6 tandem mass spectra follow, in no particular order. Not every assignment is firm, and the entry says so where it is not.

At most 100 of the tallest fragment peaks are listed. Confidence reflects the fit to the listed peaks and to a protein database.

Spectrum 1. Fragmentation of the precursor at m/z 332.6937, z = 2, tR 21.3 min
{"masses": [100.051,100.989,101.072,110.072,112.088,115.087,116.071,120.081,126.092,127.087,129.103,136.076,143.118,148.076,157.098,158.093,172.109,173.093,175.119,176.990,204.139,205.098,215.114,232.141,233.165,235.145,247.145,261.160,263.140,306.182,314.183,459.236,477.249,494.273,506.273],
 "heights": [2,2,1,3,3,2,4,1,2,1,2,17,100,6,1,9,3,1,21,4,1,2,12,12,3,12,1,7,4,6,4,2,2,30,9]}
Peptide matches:
1) KGFAGGK | 0.60
2) another sequence or form | 0.40
Matched peaks: 120.08 imm. F; 129.10 y1-H2O; 261.16 y3; 314.18 y4-H2O

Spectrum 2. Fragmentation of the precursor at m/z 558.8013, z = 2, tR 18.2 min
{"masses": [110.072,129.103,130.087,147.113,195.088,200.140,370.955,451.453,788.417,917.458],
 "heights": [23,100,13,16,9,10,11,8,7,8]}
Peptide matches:
1) KAEEAVNEVK | 0.90
2) AKEAQDDLVK | 0.05
Formula: C47H81N13O18
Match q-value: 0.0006
Matched peaks under the best match: 129.10 y1-H2O; 130.09 y1-NH3; 147.11 y1; 200.14 b2; 788.42 y7; 917.46 y8

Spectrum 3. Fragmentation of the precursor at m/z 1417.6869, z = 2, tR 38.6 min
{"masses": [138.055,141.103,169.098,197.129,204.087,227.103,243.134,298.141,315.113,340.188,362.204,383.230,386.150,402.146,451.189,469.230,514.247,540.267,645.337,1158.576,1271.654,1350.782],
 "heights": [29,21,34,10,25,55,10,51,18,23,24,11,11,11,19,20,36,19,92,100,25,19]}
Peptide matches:
1) APELEPSGC[+57.0215]YSVSSVLPGC[+57.0215]AKPWSQK | 0.90
Formula: C124H192N32O40S2
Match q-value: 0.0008
Matched peaks: 141.10 a2; 169.10 b2; 227.10 int. PE; 243.13 int. EL; 298.14 b3; 315.11 int. PGC[+57.0215]; 340.19 int. PEL; 362.20 y3; 386.15 int. PGC[+57.0215]A; 402.15 int. PSGC[+57.0215]; 469.23 int. PELE; 514.25 int. PGC[+57.0215]AK; 540.27 b5; 645.34 y5; 1158.58 y10; 1271.65 y11

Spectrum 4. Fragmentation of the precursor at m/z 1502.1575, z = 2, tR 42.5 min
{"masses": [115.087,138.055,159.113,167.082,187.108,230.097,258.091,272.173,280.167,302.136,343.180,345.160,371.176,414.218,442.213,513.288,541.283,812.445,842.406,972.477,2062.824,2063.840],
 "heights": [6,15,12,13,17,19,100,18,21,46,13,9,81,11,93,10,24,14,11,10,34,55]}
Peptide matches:
1) SVDVPC[+57.0215]IAVPEC[+57.0215]C[+57.0215]PASC[+57.0215]EC[+57.0215]PLC[+57.0215]GLPR | 0.90
Formula: C122H199N35O41S6
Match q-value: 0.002
Matched peaks: 159.11 a2; 187.11 b2; 272.17 y2; 302.14 b3; 345.16 int. C[+57.0215]IA; 371.18 int. PC[+57.0215]I; 442.21 int. PC[+57.0215]IA; 541.28 int. PC[+57.0215]IAV; 812.45 y7; 842.41 b8; 972.48 y8; 2062.82 y17; 2063.84 y17 iso1

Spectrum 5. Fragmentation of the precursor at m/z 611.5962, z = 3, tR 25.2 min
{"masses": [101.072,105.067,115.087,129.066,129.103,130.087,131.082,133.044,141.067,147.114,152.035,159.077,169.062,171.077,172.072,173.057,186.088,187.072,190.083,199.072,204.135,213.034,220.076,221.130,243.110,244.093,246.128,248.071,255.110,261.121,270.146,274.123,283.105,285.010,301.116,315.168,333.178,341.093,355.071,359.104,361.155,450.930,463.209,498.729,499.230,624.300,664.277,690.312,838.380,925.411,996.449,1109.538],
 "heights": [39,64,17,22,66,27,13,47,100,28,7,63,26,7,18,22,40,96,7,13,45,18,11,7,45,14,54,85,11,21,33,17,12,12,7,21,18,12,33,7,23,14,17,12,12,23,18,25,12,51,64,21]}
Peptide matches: unidentified

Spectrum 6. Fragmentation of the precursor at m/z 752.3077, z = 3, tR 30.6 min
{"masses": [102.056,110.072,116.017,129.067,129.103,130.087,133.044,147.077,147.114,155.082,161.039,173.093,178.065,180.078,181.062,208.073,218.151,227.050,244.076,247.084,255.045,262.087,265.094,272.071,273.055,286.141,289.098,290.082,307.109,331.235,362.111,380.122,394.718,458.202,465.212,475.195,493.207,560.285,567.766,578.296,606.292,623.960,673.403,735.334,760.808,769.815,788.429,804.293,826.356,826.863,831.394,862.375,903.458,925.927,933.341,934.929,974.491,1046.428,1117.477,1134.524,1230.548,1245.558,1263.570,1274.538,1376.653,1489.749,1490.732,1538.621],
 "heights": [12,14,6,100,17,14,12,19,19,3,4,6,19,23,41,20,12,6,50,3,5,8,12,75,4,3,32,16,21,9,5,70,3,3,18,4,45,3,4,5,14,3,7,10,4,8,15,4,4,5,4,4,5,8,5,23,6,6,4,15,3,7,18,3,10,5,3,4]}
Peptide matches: no confident match

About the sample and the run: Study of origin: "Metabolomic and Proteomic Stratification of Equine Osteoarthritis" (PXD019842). Taxon: Equus caballus. Enzyme used for proteolysis: trypsin. Acquisition was done on Q Exactive.